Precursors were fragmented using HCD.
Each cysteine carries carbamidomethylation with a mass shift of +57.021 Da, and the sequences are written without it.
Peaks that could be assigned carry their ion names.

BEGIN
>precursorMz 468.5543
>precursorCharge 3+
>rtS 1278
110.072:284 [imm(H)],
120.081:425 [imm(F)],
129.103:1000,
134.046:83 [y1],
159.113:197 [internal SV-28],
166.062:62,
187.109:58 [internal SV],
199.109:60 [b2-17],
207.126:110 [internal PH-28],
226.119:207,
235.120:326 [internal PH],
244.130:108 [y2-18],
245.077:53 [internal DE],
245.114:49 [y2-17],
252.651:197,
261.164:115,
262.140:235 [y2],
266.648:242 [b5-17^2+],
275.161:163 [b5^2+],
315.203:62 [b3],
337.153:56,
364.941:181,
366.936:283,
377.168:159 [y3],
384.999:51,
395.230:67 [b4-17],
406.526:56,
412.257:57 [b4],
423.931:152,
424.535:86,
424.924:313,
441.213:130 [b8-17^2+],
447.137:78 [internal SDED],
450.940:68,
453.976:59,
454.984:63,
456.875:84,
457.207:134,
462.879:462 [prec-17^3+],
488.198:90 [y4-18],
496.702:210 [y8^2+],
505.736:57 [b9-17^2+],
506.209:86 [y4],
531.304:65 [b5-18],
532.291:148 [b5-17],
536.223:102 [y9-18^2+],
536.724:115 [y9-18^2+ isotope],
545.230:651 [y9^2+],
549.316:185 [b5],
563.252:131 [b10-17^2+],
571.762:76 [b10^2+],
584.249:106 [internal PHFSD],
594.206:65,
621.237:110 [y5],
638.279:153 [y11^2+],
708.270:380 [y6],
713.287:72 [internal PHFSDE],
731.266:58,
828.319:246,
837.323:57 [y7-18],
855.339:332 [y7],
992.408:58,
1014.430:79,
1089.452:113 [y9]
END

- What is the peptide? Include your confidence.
  KSVPHFSDEDKD - almost certain, 99%

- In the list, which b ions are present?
  b3, b4, b5 and b10.

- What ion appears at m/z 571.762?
  m/z 571.762 corresponds to b10^2+, i.e. the first 10 residues (KSVPHFSDED), charge 2+.

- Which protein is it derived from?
  Neuroendocrine protein 7B2 (SCG5, P05408), residues 199 to 210.

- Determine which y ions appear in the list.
  y1, y2, y3, y4, y5, y6, y7, y8, y9 and y11.